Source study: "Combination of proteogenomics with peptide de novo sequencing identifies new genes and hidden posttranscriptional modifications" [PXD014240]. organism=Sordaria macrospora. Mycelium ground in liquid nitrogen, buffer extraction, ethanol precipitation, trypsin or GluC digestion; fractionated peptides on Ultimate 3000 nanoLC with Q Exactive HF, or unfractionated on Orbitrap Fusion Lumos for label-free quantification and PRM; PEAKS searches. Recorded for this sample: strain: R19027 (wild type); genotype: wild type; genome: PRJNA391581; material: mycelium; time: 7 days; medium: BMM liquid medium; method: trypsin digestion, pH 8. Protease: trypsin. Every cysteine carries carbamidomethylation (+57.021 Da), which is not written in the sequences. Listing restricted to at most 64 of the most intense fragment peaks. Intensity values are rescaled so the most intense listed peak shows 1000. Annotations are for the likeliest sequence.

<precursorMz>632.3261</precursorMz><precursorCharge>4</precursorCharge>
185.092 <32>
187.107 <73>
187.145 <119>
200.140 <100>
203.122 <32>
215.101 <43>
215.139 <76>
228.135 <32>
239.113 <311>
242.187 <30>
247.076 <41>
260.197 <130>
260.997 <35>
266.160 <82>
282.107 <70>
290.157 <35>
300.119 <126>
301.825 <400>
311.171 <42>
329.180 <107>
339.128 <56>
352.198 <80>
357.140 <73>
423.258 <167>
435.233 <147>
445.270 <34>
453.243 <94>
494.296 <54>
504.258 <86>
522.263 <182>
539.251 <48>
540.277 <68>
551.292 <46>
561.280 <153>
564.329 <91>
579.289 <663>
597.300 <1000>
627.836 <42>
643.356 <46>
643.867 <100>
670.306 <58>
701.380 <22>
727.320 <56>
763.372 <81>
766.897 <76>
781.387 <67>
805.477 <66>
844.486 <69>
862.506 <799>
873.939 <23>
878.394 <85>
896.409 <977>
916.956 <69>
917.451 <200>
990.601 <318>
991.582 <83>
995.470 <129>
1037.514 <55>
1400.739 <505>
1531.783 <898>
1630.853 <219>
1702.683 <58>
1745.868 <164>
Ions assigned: {"b6": 597.300, "b9": 896.409, "y14": 1531.783, "y8": 862.506, "b6-H2O": 579.289, "y13": 1400.739, "y9": 990.601, "b2": 239.113, "y15": 1630.853, "b5-H2O": 522.263, "y3": 423.258, "y16": 1745.868, "b4-H2O": 435.233, "y2": 260.197, "b10": 995.470, "int(PSD)": 300.119, "int(TL-CO)": 187.145, "b4": 453.243, "y10²⁺": 564.329, "b9-H2O": 878.394, "int(HK)": 266.160, "b8-H2O": 763.372, "b3": 352.198, "int(TL)": 215.139, "int(DV-CO)": 187.107, "int(GPSD)": 357.140, "int(PSD-H2O)": 282.107, "y8-H2O": 844.486, "y17²⁺": 916.956, "b5": 540.277, "b8": 781.387, "y7": 805.477, "y20²⁺": 1037.514, "y4": 494.296, "y12²⁺": 643.356, "int(DV)": 215.101, "int(PS)": 185.092, "y2-H2O": 242.187}
Matches:
1. HTLTSGPSDVMDASHKGPTLAYLK, probability 90%
Mass error: +6.7 ppm; Bonds covered: 18 of 23; Protein's organism: Sordaria macrospora; Precursor neutral mass: 2525.275 Da; Order not fixed by the main ion series: H1-T2, A13-S14, P18-L20, L23-K24